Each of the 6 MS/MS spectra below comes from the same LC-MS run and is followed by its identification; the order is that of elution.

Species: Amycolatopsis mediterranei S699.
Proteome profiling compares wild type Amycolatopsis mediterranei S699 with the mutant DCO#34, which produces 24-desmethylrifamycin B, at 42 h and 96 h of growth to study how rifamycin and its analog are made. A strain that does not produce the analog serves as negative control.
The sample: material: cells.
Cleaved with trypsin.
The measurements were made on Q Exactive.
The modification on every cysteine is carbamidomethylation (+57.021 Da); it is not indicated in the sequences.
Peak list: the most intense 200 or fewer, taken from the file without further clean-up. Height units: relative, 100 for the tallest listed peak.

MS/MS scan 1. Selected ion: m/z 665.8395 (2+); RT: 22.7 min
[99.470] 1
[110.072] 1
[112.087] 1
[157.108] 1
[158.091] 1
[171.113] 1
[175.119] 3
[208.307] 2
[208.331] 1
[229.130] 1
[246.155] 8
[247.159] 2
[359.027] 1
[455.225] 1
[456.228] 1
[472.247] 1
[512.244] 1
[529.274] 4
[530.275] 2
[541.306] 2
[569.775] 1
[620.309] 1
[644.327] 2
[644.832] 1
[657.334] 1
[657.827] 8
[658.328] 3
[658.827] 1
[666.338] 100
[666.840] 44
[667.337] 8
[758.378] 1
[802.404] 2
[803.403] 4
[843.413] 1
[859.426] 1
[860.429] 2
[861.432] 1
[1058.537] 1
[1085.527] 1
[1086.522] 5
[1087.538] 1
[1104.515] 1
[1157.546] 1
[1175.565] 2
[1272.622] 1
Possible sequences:
* RAVSDASATPEAR: 99%
Elemental formula: C53H91N19O21
Cleavages seen: 6 of 12
Fragment assignments:
* 175.119 = y1+
* 246.155 = y2+
* 472.247 = y4+
* 644.327 = y6+
* 802.404 = y8+
* 529.274 = b5+
* 758.378 = b8+
* 859.426 = b9+
* 1085.527 = b11+
* 157.108 = y1-H2O+
* 158.091 = y1-NH3+
* 229.130 = y2-NH3+
* 455.225 = y4-NH3+
* 1157.546 = y12-NH3+
* 512.244 = b5-NH3+
* 569.775 = b12-H2O++
* 171.113 = internal-AV
* 112.087 = imm R-NH3
* 247.159 = y2+ M+1
* 456.228 = y4-NH3+ M+1
* 530.275 = b5+ M+1

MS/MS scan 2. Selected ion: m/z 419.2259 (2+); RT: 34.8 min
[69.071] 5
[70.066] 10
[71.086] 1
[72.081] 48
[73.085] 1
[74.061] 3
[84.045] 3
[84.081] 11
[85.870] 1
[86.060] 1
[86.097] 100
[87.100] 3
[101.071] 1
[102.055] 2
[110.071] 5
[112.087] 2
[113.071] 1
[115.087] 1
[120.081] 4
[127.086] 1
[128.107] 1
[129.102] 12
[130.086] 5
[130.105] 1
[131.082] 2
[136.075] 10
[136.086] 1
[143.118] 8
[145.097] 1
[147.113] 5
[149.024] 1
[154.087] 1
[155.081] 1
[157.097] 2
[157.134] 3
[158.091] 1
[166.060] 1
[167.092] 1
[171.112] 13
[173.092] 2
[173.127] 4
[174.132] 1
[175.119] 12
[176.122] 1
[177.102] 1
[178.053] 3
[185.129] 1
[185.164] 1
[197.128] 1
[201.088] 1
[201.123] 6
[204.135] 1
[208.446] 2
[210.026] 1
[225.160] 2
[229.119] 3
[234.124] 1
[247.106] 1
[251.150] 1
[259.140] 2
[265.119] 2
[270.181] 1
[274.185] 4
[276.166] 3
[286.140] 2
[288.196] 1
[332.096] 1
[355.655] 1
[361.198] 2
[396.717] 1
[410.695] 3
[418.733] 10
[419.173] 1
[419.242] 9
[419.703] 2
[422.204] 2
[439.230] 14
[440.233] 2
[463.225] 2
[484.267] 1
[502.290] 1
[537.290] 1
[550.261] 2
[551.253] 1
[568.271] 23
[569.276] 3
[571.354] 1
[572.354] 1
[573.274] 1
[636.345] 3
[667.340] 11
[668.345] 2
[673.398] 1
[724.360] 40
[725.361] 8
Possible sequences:
* IGVEYTR: 99%
Elemental formula: C37H60N10O12
Cleavages seen: 6 of 6
Fragment assignments:
* 175.119 = y1+
* 276.166 = y2+
* 439.230 = y3+
* 568.271 = y4+
* 667.340 = y5+
* 724.360 = y6+
* 171.112 = b2+
* 270.181 = b3+
* 158.091 = y1-NH3+
* 259.140 = y2-NH3+
* 422.204 = y3-NH3+
* 550.261 = y4-H2O+
* 143.118 = a2+
* 129.102 = internal-GV-CO
* 157.097 = internal-GV
* 201.123 = internal-VE-CO
* 229.119 = internal-VE
* 247.106 = internal-YT-H2O
* 265.119 = internal-YT
* 286.140 = internal-GVE
* 72.081 = imm V
* 74.061 = imm T
* 84.045 = imm E-H2O
* 86.097 = imm L/I
* 102.055 = imm E
* 112.087 = imm R-NH3
* 136.075 = imm Y
* 73.085 = imm V M+1
* 87.100 = imm L/I M+1
* 130.105 = internal-GV-CO M+1
* 176.122 = y1+ M+1
* 440.233 = y3+ M+1
* 569.276 = y4+ M+1
* 668.345 = y5+ M+1
* 725.361 = y6+ M+1

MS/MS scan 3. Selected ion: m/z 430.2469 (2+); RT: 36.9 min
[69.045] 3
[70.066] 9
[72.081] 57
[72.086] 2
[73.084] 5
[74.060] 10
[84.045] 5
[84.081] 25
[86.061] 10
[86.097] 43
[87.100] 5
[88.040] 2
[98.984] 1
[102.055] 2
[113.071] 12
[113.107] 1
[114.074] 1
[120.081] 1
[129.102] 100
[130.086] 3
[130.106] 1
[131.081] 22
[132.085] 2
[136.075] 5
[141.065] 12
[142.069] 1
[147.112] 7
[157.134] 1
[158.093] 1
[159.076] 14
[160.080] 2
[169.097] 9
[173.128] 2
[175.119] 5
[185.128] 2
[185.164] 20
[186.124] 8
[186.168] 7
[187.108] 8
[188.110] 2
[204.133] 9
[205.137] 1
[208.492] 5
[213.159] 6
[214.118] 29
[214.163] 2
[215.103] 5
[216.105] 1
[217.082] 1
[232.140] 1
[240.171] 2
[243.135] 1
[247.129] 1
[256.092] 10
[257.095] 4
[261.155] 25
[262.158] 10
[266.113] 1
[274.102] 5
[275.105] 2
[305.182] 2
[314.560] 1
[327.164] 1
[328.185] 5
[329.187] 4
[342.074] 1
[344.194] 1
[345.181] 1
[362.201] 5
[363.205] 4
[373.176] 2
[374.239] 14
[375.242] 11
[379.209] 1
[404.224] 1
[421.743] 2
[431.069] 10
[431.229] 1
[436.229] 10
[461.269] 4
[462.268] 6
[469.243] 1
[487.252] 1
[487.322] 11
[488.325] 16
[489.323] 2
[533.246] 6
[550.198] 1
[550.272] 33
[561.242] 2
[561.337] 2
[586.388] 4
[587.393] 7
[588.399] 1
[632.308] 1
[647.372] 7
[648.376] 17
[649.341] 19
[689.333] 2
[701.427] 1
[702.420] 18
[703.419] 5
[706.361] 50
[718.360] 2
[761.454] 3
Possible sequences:
* GTDVLIGGK: 99%
Elemental formula: C37H66N10O13
Cleavages seen: 7 of 8
Fragment assignments:
* 147.112 = y1+
* 204.133 = y2+
* 261.155 = y3+
* 374.239 = y4+
* 487.322 = y5+
* 586.388 = y6+
* 159.076 = b2+
* 274.102 = b3+
* 373.176 = b4+
* 129.102 = y1-H2O+
* 130.086 = y1-NH3+
* 186.124 = y2-H2O+
* 187.108 = y2-NH3+
* 141.065 = b2-H2O+
* 256.092 = b3-H2O+
* 131.081 = a2+
* 328.185 = internal-DVL
* 72.081 = imm V
* 74.060 = imm T
* 84.081 = imm K-NH3
* 86.097 = imm L/I
* 88.040 = imm D
* 73.084 = imm V M+1
* 87.100 = imm L/I M+1
* 130.106 = y1-H2O+ M+1
* 132.085 = a2+ M+1
* 142.069 = b2-H2O+ M+1
* 160.080 = b2+ M+1
* 188.110 = y2-NH3+ M+1
* 205.137 = y2+ M+1
* 257.095 = b3-H2O+ M+1
* 262.158 = y3+ M+1
* 275.105 = b3+ M+1
Likely co-fragmented peptide: VLSVVGTGK, 2+, precursor 430.27. Ions: b2+ 213.159, y3+ 305.182, y4+ 362.201, y5+ 461.269, y7+ 647.372

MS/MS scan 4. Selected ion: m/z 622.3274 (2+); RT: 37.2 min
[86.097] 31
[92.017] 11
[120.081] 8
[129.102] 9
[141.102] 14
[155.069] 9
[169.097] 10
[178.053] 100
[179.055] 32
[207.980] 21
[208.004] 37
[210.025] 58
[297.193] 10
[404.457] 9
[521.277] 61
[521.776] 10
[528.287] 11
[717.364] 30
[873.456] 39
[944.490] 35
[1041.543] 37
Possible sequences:
* TTPAGVQEVWR: 90%
Elemental formula: C55H86N16O17
Cleavages seen: 4 of 10
Fragment assignments:
* 717.364 = y5+
* 873.456 = y7+
* 944.490 = y8+
* 1041.543 = y9+
* 521.277 = y9++
* 521.776 = y9++ M+1

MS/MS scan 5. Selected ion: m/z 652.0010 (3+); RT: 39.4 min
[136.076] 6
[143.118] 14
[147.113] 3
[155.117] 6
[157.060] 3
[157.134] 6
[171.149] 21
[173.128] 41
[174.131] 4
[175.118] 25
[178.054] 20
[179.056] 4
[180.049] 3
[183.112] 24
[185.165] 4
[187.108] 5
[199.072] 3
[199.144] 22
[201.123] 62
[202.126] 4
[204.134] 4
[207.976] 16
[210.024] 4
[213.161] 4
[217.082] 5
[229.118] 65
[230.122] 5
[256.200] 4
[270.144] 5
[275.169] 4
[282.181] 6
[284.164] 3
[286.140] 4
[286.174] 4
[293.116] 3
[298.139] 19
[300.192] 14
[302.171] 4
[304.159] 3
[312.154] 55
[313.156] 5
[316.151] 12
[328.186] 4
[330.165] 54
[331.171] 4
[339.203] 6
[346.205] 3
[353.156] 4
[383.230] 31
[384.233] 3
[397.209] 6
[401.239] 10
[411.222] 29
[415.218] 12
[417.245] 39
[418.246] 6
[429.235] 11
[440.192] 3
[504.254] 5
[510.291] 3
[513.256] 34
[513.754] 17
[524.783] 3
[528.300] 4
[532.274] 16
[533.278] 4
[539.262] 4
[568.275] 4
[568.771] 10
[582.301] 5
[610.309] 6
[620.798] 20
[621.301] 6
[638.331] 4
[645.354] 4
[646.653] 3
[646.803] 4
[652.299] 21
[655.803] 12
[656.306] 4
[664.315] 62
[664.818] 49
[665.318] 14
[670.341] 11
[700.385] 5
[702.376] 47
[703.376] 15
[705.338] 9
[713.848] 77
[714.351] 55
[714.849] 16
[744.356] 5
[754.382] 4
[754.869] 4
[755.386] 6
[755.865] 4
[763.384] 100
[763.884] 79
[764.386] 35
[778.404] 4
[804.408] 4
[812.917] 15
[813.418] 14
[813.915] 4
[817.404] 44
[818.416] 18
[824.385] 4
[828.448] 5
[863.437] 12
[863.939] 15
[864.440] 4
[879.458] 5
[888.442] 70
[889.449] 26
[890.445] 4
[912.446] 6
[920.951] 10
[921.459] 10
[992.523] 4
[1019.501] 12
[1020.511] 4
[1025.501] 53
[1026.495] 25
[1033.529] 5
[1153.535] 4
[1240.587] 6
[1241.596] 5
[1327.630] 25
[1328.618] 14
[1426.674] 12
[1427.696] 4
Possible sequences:
* LDTVVVSSQHADGIDLER: 99%
Elemental formula: C82H136N24O31
Cleavages seen: 16 of 17
Fragment assignments:
* 175.118 = y1+
* 304.159 = y2+
* 417.245 = y3+
* 532.274 = y4+
* 645.354 = y5+
* 702.376 = y6+
* 817.404 = y7+
* 888.442 = y8+
* 1025.501 = y9+
* 513.256 = y9++
* 1240.587 = y11+
* 620.798 = y11++
* 1327.630 = y12+
* 664.315 = y12++
* 1426.674 = y13+
* 713.848 = y13++
* 763.384 = y14++
* 812.917 = y15++
* 863.437 = y16++
* 920.951 = y17++
* 229.118 = b2+
* 330.165 = b3+
* 429.235 = b4+
* 528.300 = b5+
* 504.254 = y9-H2O++
* 568.275 = y10-H2O++
* 568.771 = y10-NH3++
* 655.803 = y12-NH3++
* 705.338 = y13-NH3++
* 754.382 = y14-H2O++
* 754.869 = y14-NH3++
* 804.408 = y15-NH3++
* 912.446 = y17-NH3++
* 312.154 = b3-H2O+
* 411.222 = b4-H2O+
* 510.291 = b5-H2O+
* 646.803 = b13-NH3++
* 201.123 = a2+
* 302.171 = a3+
* 401.239 = a4+
* 171.149 = internal-VV-CO
* 187.108 = internal-VS
* 199.072 = internal-DT-H2O
* 199.144 = internal-VV
* 217.082 = internal-DT
* 282.181 = internal-TVV-H2O
* 286.140 = internal-DGI
* 286.174 = internal-VVS
* 298.139 = internal-DTV-H2O
* 300.192 = internal-TVV
* 316.151 = internal-DTV
* 353.156 = internal-SQH
* 415.218 = internal-DTVV
* 202.126 = a2+ M+1
* 230.122 = b2+ M+1
* 313.156 = b3-H2O+ M+1
* 331.171 = b3+ M+1
* 418.246 = y3+ M+1
* 513.754 = y9++ M+1
* 533.278 = y4+ M+1
* 621.301 = y11++ M+1
* 656.306 = y12-NH3++ M+1
* 664.818 = y12++ M+1
* 665.318 = y12++ M+2
* 703.376 = y6+ M+1
* 714.351 = y13++ M+1
* 714.849 = y13++ M+2
* 763.884 = y14++ M+1
* 764.386 = y14++ M+2
* 813.418 = y15++ M+1
* 813.915 = y15++ M+2
* 863.939 = y16++ M+1
* 864.440 = y16++ M+2
* 889.449 = y8+ M+1
* 890.445 = y8+ M+2
* 921.459 = y17++ M+1
* 1026.495 = y9+ M+1
* 1241.596 = y11+ M+1
Likely co-fragmented peptide: RFAEKDESLTDFAVAAGK, 3+, precursor 652.33. Ions: y1+ 147.113, y2+ 204.134, y3+ 275.169, y4+ 346.205, y8+ 778.404, y9+ 879.458

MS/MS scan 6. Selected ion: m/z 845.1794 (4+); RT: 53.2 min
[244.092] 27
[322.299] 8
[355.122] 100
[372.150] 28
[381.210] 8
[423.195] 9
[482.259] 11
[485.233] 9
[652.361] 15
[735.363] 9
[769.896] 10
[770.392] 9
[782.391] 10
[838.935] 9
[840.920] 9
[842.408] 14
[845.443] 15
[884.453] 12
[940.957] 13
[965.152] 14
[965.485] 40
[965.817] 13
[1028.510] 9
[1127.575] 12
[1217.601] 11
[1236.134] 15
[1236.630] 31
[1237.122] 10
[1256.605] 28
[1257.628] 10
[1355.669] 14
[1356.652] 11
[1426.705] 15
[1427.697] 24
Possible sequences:
* QDQLPSTHPIAADIVDLHAVEVNFDGITYAK: 90%
Elemental formula: C151H233N39O49
Cleavages seen: 14 of 30
Fragment assignments:
* 381.210 = y3+
* 482.259 = y4+
* 652.361 = y6+
* 1028.510 = y9+
* 1127.575 = y10+
* 1256.605 = y11+
* 1355.669 = y12+
* 1426.705 = y13+
* 782.391 = y14++
* 838.935 = y15++
* 1236.134 = y23++
* 965.152 = y27+++
* 244.092 = b2+
* 372.150 = b3+
* 485.233 = b4+
* 355.122 = b3-NH3+
* 1356.652 = b13-H2O+
* 735.363 = b14-H2O++
* 842.408 = b16-H2O++
* 840.920 = precursor-NH3++++
* 423.195 = internal-PSTH
* 965.485 = y27+++ M+1
* 965.817 = y27+++ M+2
* 1236.630 = y23++ M+1
* 1237.122 = y23++ M+2
* 1427.697 = y13+ M+1